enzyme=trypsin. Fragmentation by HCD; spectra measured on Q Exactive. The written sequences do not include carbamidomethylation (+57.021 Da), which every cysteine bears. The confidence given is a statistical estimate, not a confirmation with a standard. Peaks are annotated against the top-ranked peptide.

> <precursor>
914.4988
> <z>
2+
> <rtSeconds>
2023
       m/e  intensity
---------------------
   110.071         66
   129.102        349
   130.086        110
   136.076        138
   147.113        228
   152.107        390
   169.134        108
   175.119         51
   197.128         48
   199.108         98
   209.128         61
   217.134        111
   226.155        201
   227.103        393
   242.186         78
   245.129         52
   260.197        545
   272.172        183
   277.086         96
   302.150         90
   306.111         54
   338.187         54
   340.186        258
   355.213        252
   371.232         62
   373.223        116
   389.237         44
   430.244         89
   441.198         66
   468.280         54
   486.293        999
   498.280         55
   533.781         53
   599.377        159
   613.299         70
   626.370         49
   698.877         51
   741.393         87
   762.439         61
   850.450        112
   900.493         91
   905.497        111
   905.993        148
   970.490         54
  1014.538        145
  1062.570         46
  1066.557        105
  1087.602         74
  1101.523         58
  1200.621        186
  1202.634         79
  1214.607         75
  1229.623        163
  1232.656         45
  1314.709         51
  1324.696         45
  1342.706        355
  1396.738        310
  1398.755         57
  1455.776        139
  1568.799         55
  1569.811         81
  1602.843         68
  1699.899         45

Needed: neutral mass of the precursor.
The calculation (m/z − 1.00728) × 2 returns 1826.983 Da.

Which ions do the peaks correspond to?
129.102 [y1-H2O], 130.086 [y1-NH3], 136.076 [imm(Y)], 147.113 [y1], 169.134 [int PV-CO], 197.128 [int PV], 199.108 [int PE-CO], 209.128 [b2-NH3], 217.134 [int PF-CO], 226.155 [b2], 227.103 [int PE], 242.186 [y2-H2O], 245.129 [int PF], 260.197 [y2], 302.150 [int PFG], 340.186 [int LPE], 355.213 [b3-H2O], 371.232 [y3-H2O], 373.223 [b3], 389.237 [y3], 430.244 [b4], 441.198 [int DEK[+68.0262]], 468.280 [y4-H2O], 486.293 [y4], 533.781 [b9 2+], 599.377 [y5], 613.299 [int PFGPVD], 626.370 [b6], 741.393 [b7], 762.439 [y6], 850.450 [y14 2+], 905.497 [precursor-H2O 2+], 905.993 [precursor-NH3 2+], 1066.557 [b9], 1087.602 [y8], 1202.634 [y9], 1229.623 [b10], 1314.709 [a11], 1324.696 [b11-H2O], 1342.706 [b11], 1398.755 [y11], 1455.776 [y12], 1568.799 [b13], 1569.811 [b13 iso1], 1602.843 [y13], 1699.899 [y14]

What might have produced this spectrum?
KPFGPVDEK[+68.0262]YLPELK
P(correct): 0.99
Runners-up: -

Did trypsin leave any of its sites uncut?
Zero.

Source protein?
N-acetylneuraminate lyase (nanA, P0A6L5), residues 272 to 286.